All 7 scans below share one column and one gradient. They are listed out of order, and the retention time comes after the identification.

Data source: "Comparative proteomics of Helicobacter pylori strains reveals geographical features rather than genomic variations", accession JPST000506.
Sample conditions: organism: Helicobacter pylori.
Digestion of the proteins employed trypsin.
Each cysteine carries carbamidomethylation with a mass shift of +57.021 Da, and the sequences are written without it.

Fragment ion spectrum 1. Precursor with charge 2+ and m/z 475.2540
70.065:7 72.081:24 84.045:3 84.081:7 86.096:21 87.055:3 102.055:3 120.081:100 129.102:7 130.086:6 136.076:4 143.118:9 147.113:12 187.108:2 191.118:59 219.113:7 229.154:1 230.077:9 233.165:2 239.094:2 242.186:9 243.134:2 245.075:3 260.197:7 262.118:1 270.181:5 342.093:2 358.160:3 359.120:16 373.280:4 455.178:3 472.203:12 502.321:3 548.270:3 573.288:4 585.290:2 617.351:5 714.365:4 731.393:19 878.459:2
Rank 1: AFNDELIK (high)
Peak annotations: y1 147.113, y2 260.197, y3 373.280, y4 502.321, y5 617.351, y6 731.393, y7 878.459, b2 219.113, y1-H2O 129.102, y1-NH3 130.086, y2-H2O 242.186, y6-NH3 714.365, a2 191.118, ND internal 230.077, EL internal 243.134, DE internal 245.075, FN internal 262.118, DEL internal 358.160, NDE internal 359.120, NDEL internal 472.203, immonium E-H2O 84.045, immonium K-NH3 84.081, immonium L/I 86.096, immonium N 87.055, immonium E 102.055, immonium F 120.081
Retention time: 0.7 min

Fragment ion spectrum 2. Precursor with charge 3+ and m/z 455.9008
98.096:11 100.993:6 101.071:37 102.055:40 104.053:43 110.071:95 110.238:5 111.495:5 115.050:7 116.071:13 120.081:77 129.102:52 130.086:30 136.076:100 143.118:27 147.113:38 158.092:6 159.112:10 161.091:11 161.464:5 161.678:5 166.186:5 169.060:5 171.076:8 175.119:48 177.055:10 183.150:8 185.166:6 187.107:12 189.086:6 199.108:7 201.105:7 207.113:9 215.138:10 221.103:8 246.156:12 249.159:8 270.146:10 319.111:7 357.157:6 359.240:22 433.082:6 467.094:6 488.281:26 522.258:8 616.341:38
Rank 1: TSVYAPMQEIAR (high)
Peak annotations: y1 175.119, y2 246.156, y3 359.240, y4 488.281, y5 616.341, b2 189.086, b5 522.258, y1-NH3 158.092, b2-H2O 171.076, b3-H2O 270.146, a2 161.091, PMQ internal 357.157, immonium Q 101.071, immonium E 102.055, immonium M 104.053, immonium Y 136.076
Retention time: 34.7 min

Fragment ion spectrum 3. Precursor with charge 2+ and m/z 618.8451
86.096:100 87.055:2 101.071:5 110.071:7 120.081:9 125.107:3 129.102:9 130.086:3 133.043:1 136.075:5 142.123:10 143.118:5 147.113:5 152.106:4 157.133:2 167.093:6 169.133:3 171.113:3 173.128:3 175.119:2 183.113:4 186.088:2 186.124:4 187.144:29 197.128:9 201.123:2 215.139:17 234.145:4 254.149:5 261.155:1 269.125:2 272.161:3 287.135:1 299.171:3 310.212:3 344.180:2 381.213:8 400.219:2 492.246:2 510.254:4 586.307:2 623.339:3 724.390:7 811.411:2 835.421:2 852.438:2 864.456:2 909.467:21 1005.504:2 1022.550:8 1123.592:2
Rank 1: LTIGQTLEFSK (high)
Peak annotations: y1 147.113, y2 234.145, y3 381.213, y4 510.254, y5 623.339, y6 724.390, y7 852.438, y8 909.467, y9 1022.550, y10 1123.592, b2 215.139, y1-H2O 129.102, y1-NH3 130.086, y4-H2O 492.246, y7-NH3 835.421, b2-H2O 197.128, b3-H2O 310.212, a2 187.144, IG-CO internal 143.118, IG internal 171.113, GQ internal 186.088, TIG-H2O internal 254.149, GQT-H2O internal 269.125, TIG internal 272.161, GQT internal 287.135, IGQ internal 299.171, TLE internal 344.180, TIGQ internal 400.219, immonium L/I 86.096, immonium Q 101.071, immonium F 120.081
Retention time: 81.2 min

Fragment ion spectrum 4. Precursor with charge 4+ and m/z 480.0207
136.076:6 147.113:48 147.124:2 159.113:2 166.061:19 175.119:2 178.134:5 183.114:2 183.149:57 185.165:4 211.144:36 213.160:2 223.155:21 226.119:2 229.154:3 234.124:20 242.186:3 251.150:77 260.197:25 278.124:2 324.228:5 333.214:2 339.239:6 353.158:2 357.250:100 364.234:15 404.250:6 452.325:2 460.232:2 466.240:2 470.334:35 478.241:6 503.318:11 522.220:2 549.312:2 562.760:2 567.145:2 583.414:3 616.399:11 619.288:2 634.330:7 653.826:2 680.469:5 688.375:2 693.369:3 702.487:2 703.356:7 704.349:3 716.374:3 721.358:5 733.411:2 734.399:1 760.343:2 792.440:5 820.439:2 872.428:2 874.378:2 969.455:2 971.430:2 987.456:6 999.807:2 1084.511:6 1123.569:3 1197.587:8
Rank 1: LHINTHKYDDPLIPLK (high)
Peak annotations: y1 147.113, y2 260.197, y3 357.250, y4 470.334, y5 583.414, y6 680.469, b2 251.150, b3 364.234, y2-H2O 242.186, y3-H2O 339.239, y4-H2O 452.325, b14-H2O²⁺ 820.439, a2 223.155, PL-CO internal 183.149, PL internal 211.144, PLI internal 324.228, NTH internal 353.158, HINT internal 466.240, KYDD internal 522.220, immonium Y 136.076
Further peaks fit a co-eluting peptide: RYASVGSVIVASVK [z=3] - y3 333.214, y4 404.250, b4 478.241, y5 503.318, y6 616.399, b6 634.330, b7 721.358
Retention time: 25.2 min

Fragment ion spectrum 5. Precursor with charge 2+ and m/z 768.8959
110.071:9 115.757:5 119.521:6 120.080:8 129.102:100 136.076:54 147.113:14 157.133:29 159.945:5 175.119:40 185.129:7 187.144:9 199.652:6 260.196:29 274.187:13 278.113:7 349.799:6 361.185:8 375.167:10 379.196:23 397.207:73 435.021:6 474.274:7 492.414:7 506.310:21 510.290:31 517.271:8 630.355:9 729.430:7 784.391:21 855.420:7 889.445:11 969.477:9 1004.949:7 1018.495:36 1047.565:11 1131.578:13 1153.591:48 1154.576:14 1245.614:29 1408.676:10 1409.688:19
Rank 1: KYNIECVLNEVR (high)
Peak annotations: y1 175.119, y2 274.187, y4 517.271, y5 630.355, y6 729.430, y7 889.445, y8 1018.495, y9 1131.578, y10 1245.614, y11 1408.676, immonium Y 136.076
Retention time: 87.1 min

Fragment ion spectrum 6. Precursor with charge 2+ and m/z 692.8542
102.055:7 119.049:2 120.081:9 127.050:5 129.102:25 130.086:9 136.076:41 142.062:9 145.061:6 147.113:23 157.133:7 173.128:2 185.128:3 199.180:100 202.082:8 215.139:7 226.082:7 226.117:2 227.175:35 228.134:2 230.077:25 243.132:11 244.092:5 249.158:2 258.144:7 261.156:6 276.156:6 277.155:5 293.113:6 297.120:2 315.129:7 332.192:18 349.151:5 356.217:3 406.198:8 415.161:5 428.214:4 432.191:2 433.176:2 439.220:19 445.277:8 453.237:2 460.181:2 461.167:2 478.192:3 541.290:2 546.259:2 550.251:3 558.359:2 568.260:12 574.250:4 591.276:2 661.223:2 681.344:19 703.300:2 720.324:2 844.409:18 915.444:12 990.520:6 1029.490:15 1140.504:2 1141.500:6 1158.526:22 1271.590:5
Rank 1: LLENAYLEYEK (high)
Peak annotations: y1 147.113, y2 276.156, y3 439.220, y4 568.260, y5 681.344, y6 844.409, y7 915.444, y8 1029.490, y9 1158.526, b2 227.175, b3 356.217, y1-H2O 129.102, y1-NH3 130.086, y2-H2O 258.144, y4-H2O 550.251, y9-NH3 1141.500, b4-NH3 453.237, a2 199.180, LE-CO internal 215.139, EN-H2O internal 226.082, LE internal 243.132, EN internal 244.092, YL-CO internal 249.158, YL internal 277.155, EY internal 293.113, ENA-H2O internal 297.120, ENA internal 315.129, NAY internal 349.151, YLE internal 406.198, LENA internal 428.214, ENAY internal 478.192, immonium E 102.055, immonium Y 136.076
Retention time: 59.4 min

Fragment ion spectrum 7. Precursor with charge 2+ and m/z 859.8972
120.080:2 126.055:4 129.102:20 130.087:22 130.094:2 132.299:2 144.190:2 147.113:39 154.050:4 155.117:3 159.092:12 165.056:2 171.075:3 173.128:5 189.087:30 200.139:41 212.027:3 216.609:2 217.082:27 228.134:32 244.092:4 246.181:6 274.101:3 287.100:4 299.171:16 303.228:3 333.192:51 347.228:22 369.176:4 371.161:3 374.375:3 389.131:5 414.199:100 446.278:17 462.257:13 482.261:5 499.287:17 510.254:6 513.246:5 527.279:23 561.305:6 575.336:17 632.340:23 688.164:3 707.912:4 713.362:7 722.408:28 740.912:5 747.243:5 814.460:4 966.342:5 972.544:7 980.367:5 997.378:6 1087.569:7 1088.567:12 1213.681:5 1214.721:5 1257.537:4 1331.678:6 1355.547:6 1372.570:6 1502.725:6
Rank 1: SEGDNEDLHFLDTVK (high)
Peak annotations: y1 147.113, y2 246.181, y3 347.228, y4 462.257, y5 575.336, y6 722.408, y8 972.544, y9 1087.569, y13 1502.725, b2 217.082, b3 274.101, b4 389.131, b7 747.243, b9 997.378, b11 1257.537, b12 1372.570, y1-H2O 129.102, y1-NH3 130.087, b9-NH3 980.367, b12-NH3 1355.547, a2 189.087, GDN internal 287.100, DLHF internal 513.246, immonium F 120.080
Retention time: 71.8 min